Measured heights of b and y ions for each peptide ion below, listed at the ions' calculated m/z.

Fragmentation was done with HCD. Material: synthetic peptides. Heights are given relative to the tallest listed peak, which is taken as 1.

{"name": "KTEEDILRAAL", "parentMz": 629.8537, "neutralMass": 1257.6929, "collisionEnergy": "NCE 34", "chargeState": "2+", "mz": [132.102, 203.139, 230.150, 274.176, 359.193, 415.219, 430.277, 488.235, 493.269, 515.282, 528.788, 543.361, 564.306, 603.262, 656.445, 716.346, 771.472, 829.430, 900.515, 985.531, 1029.557, 1056.568, 1127.605, 1130.605], "intensity": [0.103, 0.069, 0.254, 0.018, 0.078, 0.009, 0.242, 0.048, 0.152, 0.028, 0.093, 0.322, 0.257, 0.107, 0.550, 0.053, 0.383, 0.024, 0.396, 0.009, 0.757, 0.005, 0.011, 1.000], "ion": ["y1", "y2", "b2", "y3", "b3", "b7²⁺", "y4", "b4", "b8²⁺", "y9²⁺", "b9²⁺", "y5", "b10²⁺", "b5", "y6", "b6", "y7", "b7", "y8", "b8", "y9", "b9", "b10", "y10"]}

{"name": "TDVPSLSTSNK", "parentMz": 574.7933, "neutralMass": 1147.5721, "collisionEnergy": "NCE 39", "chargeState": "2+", "mz": [147.113, 217.082, 261.156, 316.150, 348.188, 417.222, 449.235, 536.267, 649.352, 736.384, 833.436, 932.505], "intensity": [0.183, 1.000, 0.100, 0.047, 0.134, 0.278, 0.155, 0.275, 0.148, 0.312, 0.629, 0.051], "ion": ["y1", "b2", "y2", "b3", "y3", "y8²⁺", "y4", "y5", "y6", "y7", "y8", "y9"]}

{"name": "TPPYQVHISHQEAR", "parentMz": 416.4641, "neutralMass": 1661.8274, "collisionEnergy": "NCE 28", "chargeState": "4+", "mz": [175.119, 199.108, 246.156, 252.132, 320.662, 326.502, 359.525, 364.178, 375.199, 412.208, 420.720, 456.565, 488.916, 489.249, 503.257, 521.267, 538.783, 602.813, 640.316, 684.344, 727.348, 732.871, 840.432, 977.491], "intensity": [0.051, 0.121, 0.107, 0.025, 0.049, 0.008, 0.006, 0.060, 0.065, 0.028, 0.079, 0.070, 1.000, 0.926, 0.127, 0.230, 0.131, 0.199, 0.062, 0.351, 0.193, 0.064, 0.072, 0.039], "ion": ["y1", "b2", "y2", "y4²⁺", "y5²⁺", "y8³⁺", "y9³⁺", "y6²⁺", "y3", "b7²⁺", "y7²⁺", "y11³⁺", "y12³⁺", "y8²⁺", "y4", "y13³⁺", "y9²⁺", "y10²⁺", "y5", "y11²⁺", "y6", "y12²⁺", "y7", "y8"]}

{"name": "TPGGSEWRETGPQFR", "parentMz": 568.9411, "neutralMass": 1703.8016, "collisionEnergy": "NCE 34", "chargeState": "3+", "mz": [175.119, 199.108, 256.129, 274.153, 322.187, 400.183, 495.759, 547.299, 588.799, 604.320, 628.289, 653.320, 696.836, 705.368, 725.347, 753.858, 802.384, 834.410], "intensity": [0.054, 0.037, 0.007, 0.006, 0.009, 0.003, 0.011, 0.020, 0.154, 0.037, 0.003, 0.025, 0.040, 0.035, 0.171, 1.000, 0.155, 0.031], "ion": ["y1", "b2", "b3", "y4²⁺", "y2", "b5", "y8²⁺", "y4", "y9²⁺", "y5", "b12²⁺", "y10²⁺", "y11²⁺", "y6", "y12²⁺", "y13²⁺", "y14²⁺", "y7"]}

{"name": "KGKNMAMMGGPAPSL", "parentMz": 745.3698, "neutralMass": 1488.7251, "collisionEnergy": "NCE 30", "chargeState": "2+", "mz": [132.102, 186.124, 219.134, 314.219, 316.187, 387.224, 428.262, 484.277, 503.735, 541.298, 552.262, 559.302, 587.780, 598.320, 630.339, 636.307, 679.823, 729.360, 761.380, 860.400, 892.420, 949.442, 1006.463, 1103.516, 1174.553, 1271.606], "intensity": [0.065, 0.019, 0.232, 0.015, 1.000, 0.027, 0.017, 0.050, 0.015, 0.029, 0.040, 0.030, 0.083, 0.042, 0.075, 0.061, 0.085, 0.038, 0.069, 0.015, 0.077, 0.054, 0.112, 0.028, 0.477, 0.027], "ion": ["y1", "b2", "y2", "b3", "y3", "y4", "b4", "y5", "b10²⁺", "y6", "b11²⁺", "b5", "b12²⁺", "y7", "b6", "b13²⁺", "b14²⁺", "y8", "b7", "y9", "b8", "b9", "b10", "b11", "b12", "b13"]}

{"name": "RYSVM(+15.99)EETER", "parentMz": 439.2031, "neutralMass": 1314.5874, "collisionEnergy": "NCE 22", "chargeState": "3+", "mz": [175.119, 203.108, 253.640, 267.630, 304.162, 320.172, 327.157, 332.151, 391.679, 405.209, 405.669, 407.204, 455.203, 456.200, 506.272, 506.724, 534.252, 653.308, 663.294, 782.350, 810.330, 911.393], "intensity": [0.057, 0.012, 0.025, 0.006, 0.058, 0.034, 0.298, 0.011, 0.063, 0.379, 0.224, 0.151, 0.009, 0.023, 1.000, 0.007, 0.256, 0.179, 0.604, 0.101, 0.080, 0.007], "ion": ["y1", "y3²⁺", "b4²⁺", "y4²⁺", "y2", "b2", "b5²⁺", "y5²⁺", "b6²⁺", "y3", "y6²⁺", "b3", "y7²⁺", "b7²⁺", "b4", "b8²⁺", "y4", "b5", "y5", "b6", "y6", "b7"]}

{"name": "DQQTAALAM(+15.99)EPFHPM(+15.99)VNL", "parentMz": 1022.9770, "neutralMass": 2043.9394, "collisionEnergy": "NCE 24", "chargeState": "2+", "mz": [244.093, 246.145, 372.151, 473.199, 544.236, 589.301, 615.273, 715.844, 726.360, 728.357, 799.394, 837.405, 873.429, 900.408, 901.434, 946.430, 970.482, 1075.472, 1099.524, 1246.559, 1317.597, 1430.681, 1456.653, 1501.718, 1572.755], "intensity": [0.321, 0.064, 0.353, 0.436, 0.306, 0.306, 0.873, 0.042, 0.155, 0.667, 0.447, 0.089, 0.045, 0.089, 0.295, 0.182, 1.000, 0.261, 0.468, 0.559, 0.990, 0.354, 0.047, 0.219, 0.061], "ion": ["b2", "y2", "b3", "b4", "b5", "y5", "b6", "y12²⁺", "y6", "b7", "b8", "y15²⁺", "y7", "b16²⁺", "y16²⁺", "b9", "y8", "b10", "y9", "y10", "y11", "y12", "b13", "y13", "y14"]}

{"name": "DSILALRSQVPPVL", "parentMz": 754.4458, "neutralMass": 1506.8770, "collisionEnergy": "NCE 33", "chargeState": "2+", "mz": [132.102, 203.066, 231.170, 316.150, 328.223, 385.232, 425.276, 429.234, 492.777, 500.271, 524.344, 542.311, 590.838, 613.356, 639.364, 688.898, 769.457, 856.489, 895.536, 984.547, 1008.620, 1079.657, 1083.616, 1180.668, 1192.741], "intensity": [0.011, 0.014, 0.017, 0.052, 0.135, 0.003, 1.000, 0.027, 0.014, 0.022, 0.009, 0.105, 0.022, 0.006, 0.032, 0.010, 0.034, 0.007, 0.030, 0.091, 0.038, 0.048, 0.408, 0.005, 0.019], "ion": ["y1", "b2", "y2", "b3", "y3", "b7²⁺", "y4", "b4", "b9²⁺", "b5", "y5", "b10²⁺", "b11²⁺", "b6", "b12²⁺", "b13²⁺", "b7", "b8", "y8", "b9", "y9", "y10", "b10", "b11", "y11"]}

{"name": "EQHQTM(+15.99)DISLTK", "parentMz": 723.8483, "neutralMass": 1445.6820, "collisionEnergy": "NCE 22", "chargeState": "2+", "mz": [147.113, 248.160, 258.108, 361.245, 395.167, 448.277, 523.226, 561.361, 595.298, 624.274, 659.327, 676.388, 823.423, 886.336, 924.471, 999.420, 1052.529, 1086.452, 1189.588, 1199.536, 1300.584], "intensity": [0.046, 0.127, 0.049, 0.038, 0.150, 0.120, 0.104, 0.158, 1.000, 0.017, 0.204, 0.037, 0.020, 0.096, 0.156, 0.061, 0.163, 0.014, 0.108, 0.045, 0.021], "ion": ["y1", "y2", "b2", "y3", "b3", "y4", "b4", "y5", "y10²⁺", "b5", "y11²⁺", "y6", "y7", "b7", "y8", "b8", "y9", "b9", "y10", "b10", "b11"]}